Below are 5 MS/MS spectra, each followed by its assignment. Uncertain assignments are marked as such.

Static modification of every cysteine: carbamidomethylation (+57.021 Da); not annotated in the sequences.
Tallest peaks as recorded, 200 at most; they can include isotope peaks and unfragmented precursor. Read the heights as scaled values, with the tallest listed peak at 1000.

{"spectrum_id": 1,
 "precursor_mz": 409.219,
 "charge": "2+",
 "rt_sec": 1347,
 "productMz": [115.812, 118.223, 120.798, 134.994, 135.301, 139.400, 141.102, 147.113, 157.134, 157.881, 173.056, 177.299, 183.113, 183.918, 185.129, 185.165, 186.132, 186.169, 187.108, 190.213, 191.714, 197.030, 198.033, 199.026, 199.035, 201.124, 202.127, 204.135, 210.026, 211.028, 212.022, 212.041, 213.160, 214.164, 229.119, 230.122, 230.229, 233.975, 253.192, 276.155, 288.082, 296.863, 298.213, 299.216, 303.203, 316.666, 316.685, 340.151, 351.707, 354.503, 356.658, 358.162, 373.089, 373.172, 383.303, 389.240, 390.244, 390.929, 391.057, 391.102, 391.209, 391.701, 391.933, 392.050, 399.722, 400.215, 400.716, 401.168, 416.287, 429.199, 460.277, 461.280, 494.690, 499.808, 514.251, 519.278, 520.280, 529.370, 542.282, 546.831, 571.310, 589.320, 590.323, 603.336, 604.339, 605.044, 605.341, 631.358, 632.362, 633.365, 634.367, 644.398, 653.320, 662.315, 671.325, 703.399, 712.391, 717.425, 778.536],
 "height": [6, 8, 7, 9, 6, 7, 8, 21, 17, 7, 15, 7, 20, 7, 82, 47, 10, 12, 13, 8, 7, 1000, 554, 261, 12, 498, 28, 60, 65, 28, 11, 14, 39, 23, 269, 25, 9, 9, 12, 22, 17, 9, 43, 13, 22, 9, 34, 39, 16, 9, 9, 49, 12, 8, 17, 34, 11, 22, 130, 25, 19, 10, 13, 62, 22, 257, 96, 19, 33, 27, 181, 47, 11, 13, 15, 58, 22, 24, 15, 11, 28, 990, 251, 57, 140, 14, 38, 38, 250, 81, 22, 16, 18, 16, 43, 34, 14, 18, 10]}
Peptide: DLEALEK (99%)
Share of listed intensity explained: 45%
Ion assignments: 147.113 y1+, 276.155 y2+, 389.240 y3+, 460.277 y4+, 589.320 y5+, 351.707 y6++, 229.119 b2+, 358.162 b3+, 429.199 b4+, 542.282 b5+, 671.325 b6+, 571.310 y5-H2O+, 340.151 b3-H2O+, 653.320 b6-H2O+, 201.124 a2+, 400.215 precursor-H2O++, 157.134 int AL-CO, 185.129 int AL, 186.132 int AL M+1, 202.127 a2+ M+1, 230.122 b2+ M+1, 390.244 y3+ M+1, 400.716 precursor-H2O++ M+1, 461.280 y4+ M+1, 590.323 y5+ M+1

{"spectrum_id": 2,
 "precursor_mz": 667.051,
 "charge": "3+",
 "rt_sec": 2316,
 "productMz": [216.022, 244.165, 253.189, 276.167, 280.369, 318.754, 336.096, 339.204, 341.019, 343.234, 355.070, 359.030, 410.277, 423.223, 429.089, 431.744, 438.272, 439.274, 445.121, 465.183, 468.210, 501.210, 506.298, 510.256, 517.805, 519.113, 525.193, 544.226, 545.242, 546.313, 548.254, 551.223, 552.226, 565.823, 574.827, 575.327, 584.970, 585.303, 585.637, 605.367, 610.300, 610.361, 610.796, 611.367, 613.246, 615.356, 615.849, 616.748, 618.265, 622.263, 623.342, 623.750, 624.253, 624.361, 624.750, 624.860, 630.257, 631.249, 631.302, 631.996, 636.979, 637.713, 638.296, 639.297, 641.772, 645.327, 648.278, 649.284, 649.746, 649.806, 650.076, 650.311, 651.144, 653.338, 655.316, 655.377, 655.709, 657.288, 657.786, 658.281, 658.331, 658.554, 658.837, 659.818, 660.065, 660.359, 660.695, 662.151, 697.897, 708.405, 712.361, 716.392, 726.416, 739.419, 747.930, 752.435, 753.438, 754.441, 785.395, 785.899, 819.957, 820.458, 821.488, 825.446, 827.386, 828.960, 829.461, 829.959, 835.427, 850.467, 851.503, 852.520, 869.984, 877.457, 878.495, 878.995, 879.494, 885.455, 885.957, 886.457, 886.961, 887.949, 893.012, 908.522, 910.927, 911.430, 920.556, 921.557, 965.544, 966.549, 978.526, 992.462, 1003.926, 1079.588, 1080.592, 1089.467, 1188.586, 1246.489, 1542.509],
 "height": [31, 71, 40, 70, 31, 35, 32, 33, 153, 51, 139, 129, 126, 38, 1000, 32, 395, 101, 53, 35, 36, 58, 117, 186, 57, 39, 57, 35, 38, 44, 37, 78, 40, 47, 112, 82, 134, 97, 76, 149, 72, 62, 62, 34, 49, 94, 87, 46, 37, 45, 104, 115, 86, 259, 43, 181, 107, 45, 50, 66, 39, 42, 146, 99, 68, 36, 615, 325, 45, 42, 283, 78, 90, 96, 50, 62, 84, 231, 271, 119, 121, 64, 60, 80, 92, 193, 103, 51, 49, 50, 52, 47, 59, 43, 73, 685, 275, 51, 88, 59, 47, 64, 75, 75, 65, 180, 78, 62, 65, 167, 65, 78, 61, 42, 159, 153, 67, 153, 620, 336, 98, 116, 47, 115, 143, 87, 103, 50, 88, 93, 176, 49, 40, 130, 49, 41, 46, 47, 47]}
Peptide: ITALHTALVNGGVFVYVPK (99%)
Share of listed intensity explained: 28%
Ion assignments: 244.165 y2+, 343.234 y3+, 506.298 y4+, 605.367 y5+, 752.435 y6+, 851.503 y7+, 908.522 y8+, 965.544 y9+, 1079.588 y10+, 893.012 y17++, 708.405 b7+, 821.488 b8+, 920.556 b9+, 517.805 b10++, 546.313 b11++, 574.827 b12++, 624.361 b13++, 697.897 b14++, 828.960 b16++, 878.495 b17++, 565.823 b12-H2O++, 615.356 b13-H2O++, 615.849 b13-NH3++, 819.957 b16-H2O++, 869.984 b17-NH3++, 575.327 b12++ M+1, 624.860 b13++ M+1, 753.438 y6+ M+1, 754.441 y6+ M+2, 820.458 b16-H2O++ M+1, 829.461 b16++ M+1, 829.959 b16++ M+2, 878.995 b17++ M+1, 879.494 b17++ M+2, 921.557 b9+ M+1, 966.549 y9+ M+1, 1080.592 y10+ M+1

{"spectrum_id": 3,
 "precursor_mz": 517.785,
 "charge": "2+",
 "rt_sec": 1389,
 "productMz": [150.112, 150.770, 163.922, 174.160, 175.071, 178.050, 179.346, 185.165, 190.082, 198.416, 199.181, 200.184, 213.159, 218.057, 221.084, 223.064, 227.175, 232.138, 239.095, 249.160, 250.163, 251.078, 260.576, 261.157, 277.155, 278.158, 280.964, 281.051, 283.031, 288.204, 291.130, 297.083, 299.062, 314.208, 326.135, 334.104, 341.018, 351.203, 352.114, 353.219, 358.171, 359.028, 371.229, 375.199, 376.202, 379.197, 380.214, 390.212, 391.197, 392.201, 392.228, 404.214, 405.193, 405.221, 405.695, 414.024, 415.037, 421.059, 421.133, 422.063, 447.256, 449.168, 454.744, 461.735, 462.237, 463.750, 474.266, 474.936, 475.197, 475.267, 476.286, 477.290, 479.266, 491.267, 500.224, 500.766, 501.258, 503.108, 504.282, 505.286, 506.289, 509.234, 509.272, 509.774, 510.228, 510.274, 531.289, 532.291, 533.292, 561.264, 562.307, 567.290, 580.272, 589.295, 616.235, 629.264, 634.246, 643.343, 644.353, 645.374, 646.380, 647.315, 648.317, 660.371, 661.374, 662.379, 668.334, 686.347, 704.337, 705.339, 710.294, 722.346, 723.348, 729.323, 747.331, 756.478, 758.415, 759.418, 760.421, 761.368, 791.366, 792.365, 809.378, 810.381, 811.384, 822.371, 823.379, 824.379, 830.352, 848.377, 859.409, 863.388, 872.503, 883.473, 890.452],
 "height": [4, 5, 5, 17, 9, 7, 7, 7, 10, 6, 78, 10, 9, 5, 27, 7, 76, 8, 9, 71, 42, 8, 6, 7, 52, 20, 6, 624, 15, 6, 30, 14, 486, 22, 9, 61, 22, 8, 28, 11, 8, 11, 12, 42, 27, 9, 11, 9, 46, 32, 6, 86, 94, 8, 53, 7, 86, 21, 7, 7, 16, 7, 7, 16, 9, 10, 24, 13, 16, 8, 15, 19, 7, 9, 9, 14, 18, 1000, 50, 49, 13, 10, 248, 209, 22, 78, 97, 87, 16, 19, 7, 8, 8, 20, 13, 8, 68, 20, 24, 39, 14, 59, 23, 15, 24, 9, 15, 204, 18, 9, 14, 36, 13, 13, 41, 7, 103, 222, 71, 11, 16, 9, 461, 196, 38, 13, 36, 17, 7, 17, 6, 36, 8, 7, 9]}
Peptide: YLNIGVNNK (45%); alternatively YLNLGVNNK (45%)
Leucine and isoleucine cannot be told apart here.
Ion assignments (best match): 261.157 y2+, 375.199 y3+, 474.266 y4+, 531.289 y5+, 758.415 y7+, 277.155 b2+, 391.197 b3+, 504.282 b4+, 660.371 b6+, 358.171 y3-NH3+, 643.343 b6-NH3+, 249.160 a2+, 476.286 a4+, 509.272 precursor-NH3++, 278.158 b2+ M+1, 475.267 y4+ M+1, 509.774 precursor-NH3++ M+1, 510.274 precursor-NH3++ M+2

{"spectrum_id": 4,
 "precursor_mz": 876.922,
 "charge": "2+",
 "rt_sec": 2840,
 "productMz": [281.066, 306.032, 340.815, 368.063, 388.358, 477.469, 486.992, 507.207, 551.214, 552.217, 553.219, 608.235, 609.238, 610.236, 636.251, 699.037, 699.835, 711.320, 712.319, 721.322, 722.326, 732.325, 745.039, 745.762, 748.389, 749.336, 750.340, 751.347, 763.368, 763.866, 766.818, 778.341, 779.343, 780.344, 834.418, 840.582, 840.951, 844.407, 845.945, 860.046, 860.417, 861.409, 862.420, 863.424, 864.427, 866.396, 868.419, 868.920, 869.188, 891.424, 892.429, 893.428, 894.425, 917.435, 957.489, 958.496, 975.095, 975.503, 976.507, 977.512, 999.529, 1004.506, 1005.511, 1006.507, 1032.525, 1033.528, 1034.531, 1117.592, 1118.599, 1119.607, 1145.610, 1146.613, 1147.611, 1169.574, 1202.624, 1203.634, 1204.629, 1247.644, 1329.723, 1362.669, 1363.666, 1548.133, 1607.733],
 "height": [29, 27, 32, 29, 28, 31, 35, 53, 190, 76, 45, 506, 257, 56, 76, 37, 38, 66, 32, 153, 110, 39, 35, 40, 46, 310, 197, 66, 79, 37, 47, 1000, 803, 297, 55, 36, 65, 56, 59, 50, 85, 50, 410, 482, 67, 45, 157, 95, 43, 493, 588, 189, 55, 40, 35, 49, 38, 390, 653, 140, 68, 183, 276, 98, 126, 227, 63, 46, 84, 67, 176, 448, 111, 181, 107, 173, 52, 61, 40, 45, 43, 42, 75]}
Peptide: IDYDELIIGLGCEDK (99%)
Share of listed intensity explained: 52%
Ion assignments: 551.214 y4+, 608.235 y5+, 721.322 y6+, 778.341 y7+, 891.424 y8+, 1004.506 y9+, 1117.592 y10+, 507.207 b4+, 636.251 b5+, 749.336 b6+, 862.420 b7+, 975.503 b8+, 1032.525 b9+, 1145.610 b10+, 1202.624 b11+, 1362.669 b12+, 844.407 b7-H2O+, 957.489 b8-H2O+, 552.217 y4+ M+1, 553.219 y4+ M+2, 609.238 y5+ M+1, 610.236 y5+ M+2, 722.326 y6+ M+1, 750.340 b6+ M+1, 751.347 b6+ M+2, 779.343 y7+ M+1, 780.344 y7+ M+2, 1363.666 b12+ M+1

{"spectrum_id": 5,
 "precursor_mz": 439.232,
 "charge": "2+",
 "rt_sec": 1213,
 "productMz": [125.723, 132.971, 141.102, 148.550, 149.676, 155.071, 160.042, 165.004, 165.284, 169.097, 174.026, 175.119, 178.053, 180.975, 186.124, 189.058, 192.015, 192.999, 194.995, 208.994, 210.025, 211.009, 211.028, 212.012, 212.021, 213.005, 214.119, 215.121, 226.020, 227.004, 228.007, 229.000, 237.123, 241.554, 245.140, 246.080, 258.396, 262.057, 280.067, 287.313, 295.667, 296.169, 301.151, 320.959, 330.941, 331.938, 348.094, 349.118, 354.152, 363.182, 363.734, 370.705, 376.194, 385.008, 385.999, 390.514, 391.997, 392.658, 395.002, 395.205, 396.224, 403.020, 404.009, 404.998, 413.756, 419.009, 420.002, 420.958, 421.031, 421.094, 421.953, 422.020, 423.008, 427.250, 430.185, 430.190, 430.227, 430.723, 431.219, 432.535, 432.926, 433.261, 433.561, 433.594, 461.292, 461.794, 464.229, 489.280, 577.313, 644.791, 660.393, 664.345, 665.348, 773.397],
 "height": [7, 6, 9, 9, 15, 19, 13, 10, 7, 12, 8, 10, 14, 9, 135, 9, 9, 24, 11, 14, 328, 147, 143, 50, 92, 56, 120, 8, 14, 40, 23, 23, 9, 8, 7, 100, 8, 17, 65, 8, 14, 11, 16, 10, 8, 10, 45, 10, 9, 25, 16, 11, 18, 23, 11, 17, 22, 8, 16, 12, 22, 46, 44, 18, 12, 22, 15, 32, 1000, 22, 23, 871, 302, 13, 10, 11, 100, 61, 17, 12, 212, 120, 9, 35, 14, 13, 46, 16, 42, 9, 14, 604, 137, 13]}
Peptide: NVSLTGMR (98%)
Share of listed intensity explained: 23%
Ion assignments: 175.119 y1+, 363.182 y3+, 464.229 y4+, 577.313 y5+, 664.345 y6+, 214.119 b2+, 301.151 b3+, 396.224 b4-H2O+, 186.124 a2+, 430.227 precursor-H2O++, 430.723 precursor-NH3++, 215.121 b2+ M+1, 665.348 y6+ M+1

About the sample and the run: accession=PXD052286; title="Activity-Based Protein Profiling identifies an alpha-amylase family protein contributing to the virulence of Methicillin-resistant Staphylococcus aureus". Sampled organism(s): Staphylococcus aureus. Experimental condition: strain: USA300 JE2; material: cells; medium: tryptic soy agar with 100 mM MgCl2; time: 24 h growth; extract: streptavidin enrichment of probe-labelled proteins. The digestion used trypsin. Acquisition details: instrument LTQ Orbitrap, fragmentation CID.